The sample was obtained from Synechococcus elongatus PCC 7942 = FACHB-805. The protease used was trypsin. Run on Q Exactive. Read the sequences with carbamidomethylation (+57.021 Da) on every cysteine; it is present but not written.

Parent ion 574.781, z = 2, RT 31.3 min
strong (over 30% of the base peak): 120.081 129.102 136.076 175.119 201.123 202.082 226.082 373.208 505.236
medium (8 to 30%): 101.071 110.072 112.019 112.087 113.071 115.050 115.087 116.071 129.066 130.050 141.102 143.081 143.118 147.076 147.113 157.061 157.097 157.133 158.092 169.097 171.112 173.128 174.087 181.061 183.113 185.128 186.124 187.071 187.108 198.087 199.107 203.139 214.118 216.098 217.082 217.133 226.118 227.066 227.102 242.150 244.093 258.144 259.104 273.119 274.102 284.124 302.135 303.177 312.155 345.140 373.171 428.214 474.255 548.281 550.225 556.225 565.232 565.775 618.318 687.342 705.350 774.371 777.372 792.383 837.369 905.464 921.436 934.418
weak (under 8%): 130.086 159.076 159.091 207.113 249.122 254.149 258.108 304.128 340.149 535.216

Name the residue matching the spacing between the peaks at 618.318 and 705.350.
The spacing of 87.032 matches serine (S), whose residue mass is 87.032.

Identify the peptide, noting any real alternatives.
QDLSSLSDRQ 99%

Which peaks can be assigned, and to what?
101.071 → a1
112.087 → imm R-NH3
129.066 → y1-H2O
130.050 → y1-NH3
147.076 → y1
216.098 → a2
226.082 → b2-H2O
227.066 → b2-NH3
244.093 → b2
303.177 → y2
340.149 → b3-NH3
505.236 → y4
565.775 → precursor-H2O^2
618.318 → y5
687.342 → y6-H2O
705.350 → y6
774.371 → y7-H2O
792.383 → y7
905.464 → y8

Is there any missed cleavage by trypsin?
It contains 1, located after R9.

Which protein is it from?
Uncharacterized protein (Synpcc7942_1446, Q31N93), residues 52 to 61; number of other genes with the same peptide: 1.

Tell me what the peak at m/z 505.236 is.
It is y4 at m/z 505.236: the last 4 residues (SDRQ), charge 1+.

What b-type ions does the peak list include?
b2.